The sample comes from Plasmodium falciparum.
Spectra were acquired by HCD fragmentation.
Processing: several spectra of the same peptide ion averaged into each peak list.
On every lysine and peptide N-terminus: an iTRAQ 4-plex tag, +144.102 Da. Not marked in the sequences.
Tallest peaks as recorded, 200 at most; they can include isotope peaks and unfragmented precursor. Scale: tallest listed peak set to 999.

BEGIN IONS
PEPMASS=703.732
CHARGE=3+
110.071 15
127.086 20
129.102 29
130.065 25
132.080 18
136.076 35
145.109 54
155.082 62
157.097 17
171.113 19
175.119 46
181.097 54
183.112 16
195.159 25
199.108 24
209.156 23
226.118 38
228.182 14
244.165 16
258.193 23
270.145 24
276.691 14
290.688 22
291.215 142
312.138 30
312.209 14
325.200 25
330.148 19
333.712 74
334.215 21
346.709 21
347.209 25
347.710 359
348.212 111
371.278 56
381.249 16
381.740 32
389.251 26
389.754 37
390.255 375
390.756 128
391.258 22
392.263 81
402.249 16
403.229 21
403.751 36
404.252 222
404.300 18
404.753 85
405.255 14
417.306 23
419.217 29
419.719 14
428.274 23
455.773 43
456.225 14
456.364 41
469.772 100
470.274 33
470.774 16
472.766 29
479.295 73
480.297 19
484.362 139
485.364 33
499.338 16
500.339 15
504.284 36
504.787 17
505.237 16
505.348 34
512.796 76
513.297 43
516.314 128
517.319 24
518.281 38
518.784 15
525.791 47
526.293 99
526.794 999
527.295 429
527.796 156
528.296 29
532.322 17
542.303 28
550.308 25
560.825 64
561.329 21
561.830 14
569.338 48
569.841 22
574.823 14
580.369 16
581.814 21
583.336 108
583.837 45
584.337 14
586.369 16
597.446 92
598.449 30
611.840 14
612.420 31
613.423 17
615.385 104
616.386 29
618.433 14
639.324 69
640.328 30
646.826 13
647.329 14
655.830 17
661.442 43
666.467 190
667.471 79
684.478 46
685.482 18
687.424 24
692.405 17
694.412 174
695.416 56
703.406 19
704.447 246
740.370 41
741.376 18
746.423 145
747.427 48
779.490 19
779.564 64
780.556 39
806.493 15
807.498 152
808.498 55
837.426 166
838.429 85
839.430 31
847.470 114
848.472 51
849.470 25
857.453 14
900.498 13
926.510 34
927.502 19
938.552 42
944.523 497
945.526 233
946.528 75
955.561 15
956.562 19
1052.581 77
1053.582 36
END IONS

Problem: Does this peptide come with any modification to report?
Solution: No.

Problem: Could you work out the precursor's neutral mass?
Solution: Neutral mass: 2108.174 Da; formula: (m/z − 1.00728) × 3.

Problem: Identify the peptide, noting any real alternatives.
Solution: KYNIMNIPTMVLLDR (0.99)

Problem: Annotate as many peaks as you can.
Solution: 136.076 (immonium Y); 145.109 (cleaved tag); 171.113 (int(PT-CO)); 175.119 (y1); 181.097 (int(PT-H2O)); 199.108 (int(PT)); 209.156 (b1^2); 290.688 (b2^2); 312.138 (int(PTM-H2O)); 330.148 (int(PTM)); 347.710 (b3^2); 348.212 (b3^2 iso1); 403.229 (y3); 404.252 (b4^2); 404.753 (b4^2 iso1); 405.255 (b4^2 iso2); 417.306 (b1); 456.225 (int(MNIP)); 469.772 (b5^2); 470.274 (b5^2 iso1); 470.774 (b5^2 iso2); 472.766 (y8^2); 516.314 (y4); 517.319 (y4 iso1); 518.281 (b6-NH3^2); 518.784 (b6-NH3^2 iso1); 526.794 (b6^2); 527.295 (b6^2 iso1); 527.796 (b6^2 iso2); 528.296 (b6^2 iso3); 542.303 (int(PTMVL)); 574.823 (b7-NH3^2); 580.369 (b2); 583.336 (b7^2); 583.837 (b7^2 iso1); 584.337 (b7^2 iso2); 615.385 (y5); 616.386 (y5 iso1); 694.412 (b3); 695.416 (b3 iso1); 746.423 (y6); 747.427 (y6 iso1); 807.498 (b4); 808.498 (b4 iso1); 847.470 (y7); 848.472 (y7 iso1); 849.470 (y7 iso2); 926.510 (y8-H2O); 927.502 (y8-NH3); 944.523 (y8); 945.526 (y8 iso1); 946.528 (y8 iso2); 1052.581 (b6); 1053.582 (b6 iso1)

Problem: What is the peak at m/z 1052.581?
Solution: You are looking at b6 at m/z 1052.581, which corresponds to the first 6 residues (KYNIMN), charge 1+.

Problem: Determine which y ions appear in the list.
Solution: y1, y3, y4, y5, y6, y7 and y8.

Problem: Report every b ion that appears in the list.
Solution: b1, b2, b3, b4, b5, b6 and b7.